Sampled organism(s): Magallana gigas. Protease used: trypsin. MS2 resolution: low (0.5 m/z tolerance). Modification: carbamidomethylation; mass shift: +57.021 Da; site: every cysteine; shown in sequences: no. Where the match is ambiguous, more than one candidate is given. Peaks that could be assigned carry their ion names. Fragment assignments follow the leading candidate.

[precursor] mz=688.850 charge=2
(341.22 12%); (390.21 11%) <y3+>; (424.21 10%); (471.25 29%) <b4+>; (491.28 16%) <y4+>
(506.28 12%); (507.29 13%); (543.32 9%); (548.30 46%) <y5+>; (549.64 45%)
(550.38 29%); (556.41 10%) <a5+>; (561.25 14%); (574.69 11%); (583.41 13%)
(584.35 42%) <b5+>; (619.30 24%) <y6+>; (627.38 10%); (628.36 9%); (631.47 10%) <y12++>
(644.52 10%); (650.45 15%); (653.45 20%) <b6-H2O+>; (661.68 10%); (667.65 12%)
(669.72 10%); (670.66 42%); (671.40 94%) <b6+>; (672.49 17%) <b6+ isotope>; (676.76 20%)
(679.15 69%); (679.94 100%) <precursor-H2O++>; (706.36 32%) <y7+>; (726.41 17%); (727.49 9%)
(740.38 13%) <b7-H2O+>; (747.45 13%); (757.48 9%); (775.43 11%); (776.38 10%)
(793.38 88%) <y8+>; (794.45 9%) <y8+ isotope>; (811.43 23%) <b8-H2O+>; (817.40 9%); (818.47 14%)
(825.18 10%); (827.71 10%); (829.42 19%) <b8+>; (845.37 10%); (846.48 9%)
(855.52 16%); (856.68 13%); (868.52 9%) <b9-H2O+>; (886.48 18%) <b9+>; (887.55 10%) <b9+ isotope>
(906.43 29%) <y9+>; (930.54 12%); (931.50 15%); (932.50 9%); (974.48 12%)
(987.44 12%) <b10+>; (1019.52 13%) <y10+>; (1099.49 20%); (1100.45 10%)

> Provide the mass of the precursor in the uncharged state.
1375.685 Da = 2 × (m/z − 1.00728).

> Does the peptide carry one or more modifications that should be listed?
Nope.

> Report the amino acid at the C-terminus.
Lysine, K.

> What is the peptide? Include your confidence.
DIELLSSAGTDQK
Est. probability: 0.99

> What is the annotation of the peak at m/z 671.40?
The annotation at m/z 671.40 is b6+, which stands for the first 6 residues (DIELLS), charge 1+.

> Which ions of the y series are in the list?
y3, y4, y5, y6, y7, y8, y9, y10 and y12.

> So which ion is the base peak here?
Peak at m/z 679.94, assigned precursor-H2O++: the whole peptide after loss of water.

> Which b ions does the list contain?
b4, b5, b6, b8, b9 and b10.